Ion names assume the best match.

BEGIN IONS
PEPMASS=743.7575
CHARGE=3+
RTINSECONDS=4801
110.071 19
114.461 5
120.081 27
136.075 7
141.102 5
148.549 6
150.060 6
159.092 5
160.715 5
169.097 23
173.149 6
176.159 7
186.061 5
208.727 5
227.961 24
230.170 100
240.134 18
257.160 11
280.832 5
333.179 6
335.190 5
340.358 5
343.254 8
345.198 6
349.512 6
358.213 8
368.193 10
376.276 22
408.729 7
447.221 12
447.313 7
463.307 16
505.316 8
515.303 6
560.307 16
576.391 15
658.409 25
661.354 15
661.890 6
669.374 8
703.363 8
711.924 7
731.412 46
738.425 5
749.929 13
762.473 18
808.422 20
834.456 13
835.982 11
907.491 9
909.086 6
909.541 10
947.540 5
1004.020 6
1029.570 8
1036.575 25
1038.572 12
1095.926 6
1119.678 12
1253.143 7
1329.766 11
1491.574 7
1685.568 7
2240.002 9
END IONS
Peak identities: 376.276 y1 +K[TMT6plex]; 505.316 y2 +E; 731.412 y4 +PE; 661.890 y7 2+ +FSK[TMT6plex]; 333.179 b1 +[TMT6plex]-C; 447.221 b2 +N; 560.307 b3 +L; 661.354 b4 +T; 808.422 b5 +F; 907.491 b6 +V; 749.929 b9 2+ +FSK[TMT6plex]; 120.081 Imm-F; 230.170 cleaved tag
Likeliest peptide: [TMT6plex]-CNLTFVFSK[TMT6plex]PEEK[TMT6plex], 0.99
PTMs: a TMT 6/10/11-plex tag on the N-terminus, a TMT 6/10/11-plex tag on K9 and a TMT 6/10/11-plex tag on K13; Molecular formula: C94[13C]12H168N19[15N]3O27S; Theoretical neutral mass: 2228.2484 Da; Precursor mass error: +1.0 ppm; Intensity explained: 38%; Cleavages seen: 9 of 12; From protein: Ubiquitin-ribosomal protein eS31 fusion protein (RpS27A, P15357); Protein positions: 144-156; Order not fixed by the main ion series: F7-K9, P10-E11

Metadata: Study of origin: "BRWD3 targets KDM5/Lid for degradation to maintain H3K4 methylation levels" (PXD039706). Species of origin: Drosophila melanogaster. Sample conditions: material: embryos; time: 18-24 h after egg laying; extract: anti-HA immunoprecipitation; mixed conditions: BRWD3-HA IP and Oregon-R control IP, 3 replicates each. Proteins were proteolysed with trypsin. Mass spectrometer: Orbitrap Fusion. Fragmentation method: HCD.